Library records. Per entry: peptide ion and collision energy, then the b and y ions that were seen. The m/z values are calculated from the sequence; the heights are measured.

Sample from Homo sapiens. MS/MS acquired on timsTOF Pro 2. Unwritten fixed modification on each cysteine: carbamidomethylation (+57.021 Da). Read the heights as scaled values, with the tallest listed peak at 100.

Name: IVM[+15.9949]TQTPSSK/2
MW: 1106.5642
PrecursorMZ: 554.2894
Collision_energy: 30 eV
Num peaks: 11
321.177 24 y3
360.195 30 b3
418.230 100 y4
519.277 37 y5
589.301 3 b5
647.336 14 y6
690.349 17 b6
748.384 87 y7
874.434 21 b8
895.419 41 y8
994.487 6 y9

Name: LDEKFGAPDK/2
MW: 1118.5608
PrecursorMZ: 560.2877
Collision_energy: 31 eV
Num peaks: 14
229.118 5 b2
262.140 32 y2
358.161 30 b3
359.193 34 y3
486.256 36 b4
487.251 31 y5
633.324 63 b5
634.320 34 y6
690.346 12 b6
761.383 100 b7
762.414 18 y7
891.457 31 y8
973.463 30 b9
1006.484 35 y9

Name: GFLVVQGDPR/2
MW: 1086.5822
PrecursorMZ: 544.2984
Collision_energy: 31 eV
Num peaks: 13
205.097 4 b2
272.172 54 y2
318.181 26 b3
387.199 6 y3
417.250 12 b4
444.220 15 y4
516.318 7 b5
572.279 49 y5
644.377 7 b6
671.347 100 y6
770.416 45 y7
816.425 4 b8
883.500 14 y8

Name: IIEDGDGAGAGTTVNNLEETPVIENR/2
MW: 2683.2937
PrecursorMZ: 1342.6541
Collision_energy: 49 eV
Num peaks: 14
418.204 60 y3
531.289 77 y4
643.293 40 b6
727.410 100 y6
771.352 42 b8
828.457 65 y7
899.411 25 b10
957.500 59 y8
1158.527 45 b13
1199.627 50 y10
1257.596 50 b14
1427.713 11 y12
1485.682 50 b16
1627.829 35 y14

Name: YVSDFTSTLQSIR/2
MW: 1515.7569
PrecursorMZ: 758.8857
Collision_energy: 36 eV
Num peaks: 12
350.171 96 b3
465.198 60 b4
503.294 45 y4
612.266 23 b5
616.378 100 y5
713.314 67 b6
717.425 49 y6
804.457 28 y7
905.505 52 y8
1052.573 48 y9
1167.600 24 y10
1254.632 51 y11

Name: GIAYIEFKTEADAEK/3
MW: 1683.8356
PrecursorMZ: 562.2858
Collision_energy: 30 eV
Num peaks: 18
347.193 57 y3
382.177 59 y7^2
405.213 66 b4
446.225 72 y8^2
462.219 35 y4
519.759 74 y9^2
533.257 48 y5
584.280 41 y10^2
640.822 59 y11^2
647.340 25 b6
662.299 25 y6
722.354 60 y12^2
757.872 82 y13^2
763.347 100 y7
891.442 42 y8
1038.510 55 y9
1167.553 49 y10
1280.637 56 y11

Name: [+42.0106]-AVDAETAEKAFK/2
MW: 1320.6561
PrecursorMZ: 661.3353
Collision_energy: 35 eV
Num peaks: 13
213.123 67 b2
328.150 100 b3
365.218 80 y3
493.313 55 y4
528.230 90 b5
622.356 99 y5
629.278 54 b6
693.393 75 y6
700.315 65 b7
794.441 44 y7
923.483 59 y8
994.520 24 y9
1109.547 53 y10

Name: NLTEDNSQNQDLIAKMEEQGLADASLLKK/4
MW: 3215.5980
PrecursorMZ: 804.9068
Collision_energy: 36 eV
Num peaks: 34
275.208 46 y2
329.182 18 b3
387.740 69 y7^2
388.292 33 y3
423.258 72 y8^2
458.225 28 b4
479.800 36 y9^2
501.376 45 y4
508.311 100 y10^2
572.340 44 y11^2
573.251 47 b5
588.408 87 y5
636.862 7 y12^2
659.445 64 y6
687.294 64 b6
701.383 24 y13^2
774.326 36 b7
774.472 17 y7
830.951 95 y15^2
845.509 92 y8
866.469 58 y16^2
923.011 96 y17^2
958.593 33 y9
979.553 85 y18^2
1015.615 7 y10
1037.067 58 y19^2
1101.503 45 b19^2
1143.673 7 y11
1158.117 18 y21^2
1186.555 35 b21^2
1259.513 53 b11
1265.663 51 y23^2
1272.716 16 y12
1485.682 7 b13